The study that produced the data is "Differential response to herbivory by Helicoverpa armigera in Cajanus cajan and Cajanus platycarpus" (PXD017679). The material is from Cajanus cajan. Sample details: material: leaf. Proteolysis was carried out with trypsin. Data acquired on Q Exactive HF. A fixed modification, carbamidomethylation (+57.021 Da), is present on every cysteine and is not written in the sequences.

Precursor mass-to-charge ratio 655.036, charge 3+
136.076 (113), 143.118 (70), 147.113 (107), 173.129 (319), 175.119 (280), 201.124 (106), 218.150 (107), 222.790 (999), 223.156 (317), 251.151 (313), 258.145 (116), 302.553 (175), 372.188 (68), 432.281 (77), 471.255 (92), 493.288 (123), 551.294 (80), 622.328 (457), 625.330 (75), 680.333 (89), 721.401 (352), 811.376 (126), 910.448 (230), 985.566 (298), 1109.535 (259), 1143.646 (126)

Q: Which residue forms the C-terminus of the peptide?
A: K (lysine).

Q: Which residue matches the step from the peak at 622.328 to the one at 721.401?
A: For a gap of 99.073, the match is valine (V), with residue mass 99.068.

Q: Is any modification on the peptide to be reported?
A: No, none.

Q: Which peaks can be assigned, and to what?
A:
147.113  y1
218.150  y2
432.281  y4
985.566  y9
493.288  y9 2+
1143.646  y11
251.151  b2
551.294  b5
622.328  b6
721.401  b7
201.124  y2-NH3
223.156  a2
372.188  internal-VSNA

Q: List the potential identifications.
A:
#1 HIVSNAVVSAPDKNVTIAK (confident, 99%)
Further peaks fit a co-eluting peptide: SLGAAVMYNQQK [z=2] - b3 258.145, y5 680.333, y6 811.376, y7 910.448, y10 1109.535